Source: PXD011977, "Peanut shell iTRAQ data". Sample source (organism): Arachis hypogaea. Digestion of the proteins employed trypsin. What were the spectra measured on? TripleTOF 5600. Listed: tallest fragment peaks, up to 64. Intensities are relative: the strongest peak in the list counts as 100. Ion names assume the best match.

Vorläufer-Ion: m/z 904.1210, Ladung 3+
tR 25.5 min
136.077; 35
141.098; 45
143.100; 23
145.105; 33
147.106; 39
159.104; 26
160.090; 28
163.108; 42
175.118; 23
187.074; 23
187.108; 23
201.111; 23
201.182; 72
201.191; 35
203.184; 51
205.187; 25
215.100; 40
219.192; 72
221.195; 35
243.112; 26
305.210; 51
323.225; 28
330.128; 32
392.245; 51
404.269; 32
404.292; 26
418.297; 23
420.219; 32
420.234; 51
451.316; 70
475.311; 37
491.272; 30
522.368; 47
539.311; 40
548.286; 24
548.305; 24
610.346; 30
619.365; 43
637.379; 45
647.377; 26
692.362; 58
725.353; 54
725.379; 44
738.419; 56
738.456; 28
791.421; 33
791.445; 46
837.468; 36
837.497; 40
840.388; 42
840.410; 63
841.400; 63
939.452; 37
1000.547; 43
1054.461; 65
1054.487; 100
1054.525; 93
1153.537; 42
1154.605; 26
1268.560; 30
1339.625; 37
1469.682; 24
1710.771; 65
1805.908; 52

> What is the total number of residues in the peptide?
The peptide has 20 residues.

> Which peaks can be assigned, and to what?
451.316 → y1
637.379 → y3
738.419 → y4
837.497 → y5
1000.547 → y6
392.245 → b1
539.311 → b2
610.346 → b3
725.379 → b4
840.410 → b5
1054.487 → b7
1339.625 → b10
1710.771 → b14
619.365 → y3-H2O
330.128 → int. DDV
136.077 → Imm-Y
305.210 → intact tag

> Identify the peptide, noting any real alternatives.
[+304.2054]-SFADDVDVDAEGNAYVTDAK[+304.2054] [99%]